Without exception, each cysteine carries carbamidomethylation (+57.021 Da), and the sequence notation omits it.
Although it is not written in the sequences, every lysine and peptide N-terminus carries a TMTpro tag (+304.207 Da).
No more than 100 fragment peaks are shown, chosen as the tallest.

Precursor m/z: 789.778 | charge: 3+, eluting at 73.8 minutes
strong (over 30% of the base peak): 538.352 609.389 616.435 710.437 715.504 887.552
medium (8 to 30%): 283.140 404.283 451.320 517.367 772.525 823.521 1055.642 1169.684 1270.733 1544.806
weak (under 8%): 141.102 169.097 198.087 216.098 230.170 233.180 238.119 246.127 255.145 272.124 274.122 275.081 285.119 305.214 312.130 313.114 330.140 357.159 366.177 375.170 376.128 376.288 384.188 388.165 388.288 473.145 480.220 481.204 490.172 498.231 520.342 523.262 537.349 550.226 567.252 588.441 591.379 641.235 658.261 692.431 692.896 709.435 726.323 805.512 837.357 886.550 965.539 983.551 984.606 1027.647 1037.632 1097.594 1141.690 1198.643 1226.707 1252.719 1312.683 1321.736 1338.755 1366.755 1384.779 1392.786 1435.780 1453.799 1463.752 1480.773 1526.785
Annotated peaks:
141.10 → internal PA-CO
169.10 → internal PA
198.09 → internal NT-H2O
216.10 → internal NT
246.13 → internal CL-CO
272.12 → internal VGN(deam)
274.12 → internal CL
275.08 → internal NC
283.14 → internal PAN
305.21 → intact tag
312.13 → internal NTN-H2O
330.14 → internal NTN
357.16 → internal CLT-H2O
375.17 → internal CLT
376.13 → internal TNC
376.29 → a1
384.19 → internal PANT
388.17 → internal NCL
404.28 → b1
451.32 → y1
490.17 → internal NTNC
498.23 → internal PANTN
517.37 → b2
520.34 → y2-H2O
538.35 → y2
588.44 → a3
591.38 → y3-H2O
609.39 → y3
616.44 → b3
658.26 → internal PANTNC
692.43 → y4-H2O
710.44 → y4
715.50 → b4
772.53 → b5
805.51 → y5-H2O
823.52 → y5
887.55 → b6
965.54 → y6-H2O
983.55 → y6
984.61 → b7
1027.65 → a8
1037.63 → b8-H2O
1055.64 → b8
1097.59 → y7
1141.69 → a9
1169.68 → b9
1198.64 → y8
1252.72 → b10-H2O
1270.73 → b10
1312.68 → y9
1366.76 → b11-H2O
1384.78 → b11
1463.75 → y11-NH3
1480.77 → y11
1526.79 → b12-H2O
1544.81 → b12
Suggested sequence: VIVVGN(deam)PANTNCLTASK, confident
Modifications: deamidation on N6
Molecular formula: C90[13C]14H177N23[15N]4O32S
Calculated monoisotopic mass: 2366.3125 Da
Bonds covered: 16 of 16
Source protein: Malate dehydrogenase, cytoplasmic (Mdh1, O88989)
Measured neutral mass: 2366.312 Da
Order not shown by the fragments: none

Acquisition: The analysed material came from Rattus norvegicus. Sample conditions: material: hippocampus; time: aged (70 weeks old at start); tmt mix: ethanol gavage and water gavage rats; fraction: 10. The proteins had been digested by trypsin. The mass spectrometer was Q Exactive HF.